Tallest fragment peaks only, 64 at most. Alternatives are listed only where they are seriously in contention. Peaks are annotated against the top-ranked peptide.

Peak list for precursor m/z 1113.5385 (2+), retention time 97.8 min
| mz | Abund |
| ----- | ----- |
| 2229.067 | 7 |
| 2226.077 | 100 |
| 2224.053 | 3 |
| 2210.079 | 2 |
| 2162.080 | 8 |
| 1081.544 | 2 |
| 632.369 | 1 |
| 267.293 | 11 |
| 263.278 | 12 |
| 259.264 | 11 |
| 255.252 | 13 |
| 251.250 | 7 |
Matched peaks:
m/z 632.369: b3
m/z 1081.544: parent-CH4SO^2+
m/z 2226.077: parent
Ranked matches:
#1 [TMTpro]-NNVTPDMMEEM[Oxidation]YK[TMTpro] (unlikely)
#2 [TMTpro]-NNVTPDM[Oxidation]MEEMYK[TMTpro] (unlikely)
#3 [TMTpro]-NNVTPDMM[Oxidation]EEMYK[TMTpro] (unlikely)

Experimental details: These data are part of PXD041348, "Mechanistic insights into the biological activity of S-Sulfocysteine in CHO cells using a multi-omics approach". Sample organism: Cricetulus griseus. Recorded for this sample: run type: fraction series; strain: CHO-K1 GS; material: cells; extract: tryptic peptides, high pH reversed-phase fraction; fraction: fraction 2. Digestion of the proteins employed trypsin. The instrument was timsTOF Pro.